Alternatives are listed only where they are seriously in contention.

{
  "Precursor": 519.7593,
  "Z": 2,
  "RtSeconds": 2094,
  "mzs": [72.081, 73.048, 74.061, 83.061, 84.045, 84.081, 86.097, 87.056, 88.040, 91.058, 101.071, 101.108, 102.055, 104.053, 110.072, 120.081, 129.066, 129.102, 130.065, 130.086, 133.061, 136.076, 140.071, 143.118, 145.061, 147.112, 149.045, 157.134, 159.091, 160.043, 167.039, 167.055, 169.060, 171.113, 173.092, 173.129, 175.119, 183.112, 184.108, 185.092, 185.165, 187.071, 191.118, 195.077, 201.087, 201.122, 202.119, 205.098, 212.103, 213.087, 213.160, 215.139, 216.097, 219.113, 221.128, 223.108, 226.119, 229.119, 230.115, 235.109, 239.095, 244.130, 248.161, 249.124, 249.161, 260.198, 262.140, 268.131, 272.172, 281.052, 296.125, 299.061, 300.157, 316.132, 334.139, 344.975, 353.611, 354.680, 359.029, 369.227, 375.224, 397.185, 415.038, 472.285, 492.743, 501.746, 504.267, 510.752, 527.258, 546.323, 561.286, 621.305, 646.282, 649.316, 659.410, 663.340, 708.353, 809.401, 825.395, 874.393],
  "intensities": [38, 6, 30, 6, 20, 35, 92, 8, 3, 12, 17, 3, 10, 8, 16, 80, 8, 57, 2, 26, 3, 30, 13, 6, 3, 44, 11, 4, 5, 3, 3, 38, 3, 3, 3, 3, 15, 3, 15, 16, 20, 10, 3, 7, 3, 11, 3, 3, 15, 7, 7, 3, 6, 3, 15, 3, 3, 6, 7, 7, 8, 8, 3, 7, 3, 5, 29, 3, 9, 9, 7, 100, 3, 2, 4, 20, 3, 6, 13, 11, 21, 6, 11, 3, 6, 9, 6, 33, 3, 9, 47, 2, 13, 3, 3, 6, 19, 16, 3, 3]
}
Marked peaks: 147.112 [y1 +K], 262.140 [y2 +D], 375.224 [y3 +L], 504.267 [y4 +E], 561.286 [y5 +G], 708.353 [y6 +F], 354.680 [y6++], 809.401 [y7 +T], 230.115 [b2 +QT], 129.102 [y1-H2O], 130.086 [y1-NH3], 244.130 [y2-H2O], 212.103 [b2-H2O], 213.087 [b2-NH3], 646.282 [b6-H2O], 874.393 [b8-H2O], 101.071 [a1], 202.119 [a2], 510.752 [precursor-H2O++], 300.157 [internal GEL], 334.139 [internal FGE], 74.061 [imm T], 84.045 [imm E-H2O], 84.081 [imm K-NH3], 86.097 [imm L/I], 88.040 [imm D], 101.108 [imm K], 102.055 [imm E], 120.081 [imm F]
Suggested sequence: QTTFGELDK
Chance of being right: 99%
Modifications: none | Precursor error: +1.1 ppm | Intensity explained: 50% | Bonds covered: 7 of 8 | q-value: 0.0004 | Precursor neutral mass: 1037.504 Da

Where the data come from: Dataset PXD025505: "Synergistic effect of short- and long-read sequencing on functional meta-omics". Sample details: organism: human gut metagenome; material: feces; clinical group: healthy; extract: protein fraction from sequential DNA/RNA/protein extraction, in-gel tryptic digest. Enzymatic digestion was performed using trypsin. Mass spectrometer: Q Exactive HF.